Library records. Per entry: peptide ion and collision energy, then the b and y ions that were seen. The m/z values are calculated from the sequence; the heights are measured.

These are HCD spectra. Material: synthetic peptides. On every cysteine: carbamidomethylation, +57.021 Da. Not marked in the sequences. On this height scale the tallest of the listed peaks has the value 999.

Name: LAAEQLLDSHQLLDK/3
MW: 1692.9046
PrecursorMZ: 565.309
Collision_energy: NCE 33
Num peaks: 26
147.113 388 y1
185.128 999 b2
256.166 154 b3
262.140 410 y2
375.224 207 y3
385.208 78 b4
420.732 135 y7++
478.246 156 y8++
488.308 110 y4
513.267 114 b5
534.788 222 y9++
591.330 243 y10++
616.366 144 y5
626.351 94 b6
655.359 177 y11++
719.880 161 y12++
753.425 98 y6
755.399 545 y13++
774.407 82 b14++
790.918 452 y14++
840.457 248 y7
955.484 457 y8
1068.568 449 y9
1181.652 195 y10
1309.711 53 y11
1319.695 39 b12

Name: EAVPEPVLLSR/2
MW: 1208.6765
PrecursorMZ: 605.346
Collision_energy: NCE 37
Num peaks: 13
175.119 92 y1
201.087 591 b2
262.151 55 y2
300.155 31 b3
342.724 191 y6++
375.235 76 y3
455.771 30 y8++
488.319 192 y4
587.388 80 y5
684.440 999 y6
813.483 82 y7
910.536 880 y8
1009.604 21 y9

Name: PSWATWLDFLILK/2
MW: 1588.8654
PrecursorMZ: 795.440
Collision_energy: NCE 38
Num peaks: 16
147.113 964 y1
185.092 999 b2
260.197 845 y2
371.171 601 b3
373.281 480 y3
442.208 309 b4
486.365 362 y4
543.256 195 b5
633.433 406 y5
729.336 168 b6
748.460 285 y6
861.544 370 y7
957.446 299 b8
1047.624 263 y8
1148.671 202 y9
1219.708 183 y10

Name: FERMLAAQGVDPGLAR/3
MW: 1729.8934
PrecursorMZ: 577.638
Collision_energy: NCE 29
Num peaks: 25
175.119 134 y1
246.156 31 y2
257.161 214 y5++
314.674 40 y6++
359.240 11 y3
374.694 38 b6++
410.213 47 b7++
416.262 71 y4
433.219 20 b3
456.749 18 y9++
474.242 32 b8++
513.314 999 y5
564.260 19 b4
628.341 251 y6
677.344 89 b5
727.410 84 y7
748.381 189 b6
784.431 253 y8
792.420 19 y15++
819.418 205 b7
912.490 26 y9
947.477 66 b8
1004.498 140 b9
1103.567 16 b10
1218.594 27 b11

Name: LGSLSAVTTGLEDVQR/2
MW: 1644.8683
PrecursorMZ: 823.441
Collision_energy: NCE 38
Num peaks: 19
171.113 292 b2
175.119 301 y1
258.145 473 b3
303.178 85 y2
371.229 39 b4
402.246 599 y3
458.261 34 b5
517.273 242 y4
529.298 24 b6
646.315 84 y5
759.400 106 y6
816.421 436 y7
917.469 421 y8
1018.516 999 y9
1117.585 534 y10
1188.622 328 y11
1275.654 465 y12
1388.738 21 y13
1532.792 22 y15

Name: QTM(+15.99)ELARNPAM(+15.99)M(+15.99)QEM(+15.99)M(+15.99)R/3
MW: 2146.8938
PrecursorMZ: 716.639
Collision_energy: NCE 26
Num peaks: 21
175.119 30 y1
230.114 166 b2
437.167 76 y6++
469.190 93 y3
510.685 173 y7++
564.777 39 b10++
594.729 451 y9++
598.232 176 y4
619.276 39 b5
638.295 60 b11++
651.751 81 y10++
726.291 139 y5
729.801 431 y11++
765.320 999 y12++
821.862 510 y13++
873.326 256 y6
886.383 510 y14++
959.901 481 y15++
1010.425 100 y16++
1020.362 382 y7
1091.399 34 y8

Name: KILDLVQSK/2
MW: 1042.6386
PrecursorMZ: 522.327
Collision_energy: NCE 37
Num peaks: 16
147.113 252 y1
234.145 715 y2
242.186 238 b2
341.729 7 b6++
355.270 123 b3
362.203 827 y3
401.737 2 y7++
461.272 426 y4
574.356 414 y5
583.381 116 b5
682.450 101 b6
689.383 388 y6
802.467 999 y7
810.508 25 b7
897.540 29 b8
915.551 311 y8

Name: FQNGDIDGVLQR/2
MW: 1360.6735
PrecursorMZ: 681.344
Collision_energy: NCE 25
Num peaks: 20
175.119 62 y1
276.134 615 b2
303.178 74 y2
390.177 94 b3
416.262 188 y3
447.199 17 b4
515.330 14 y4
543.781 45 y10++
562.226 94 b5
572.352 196 y5
607.810 121 y11++
675.310 55 b6
687.378 310 y6
790.337 50 b7
800.462 172 y7
915.489 87 y8
946.427 42 b9
972.511 249 y9
1086.554 999 y10
1187.569 11 b11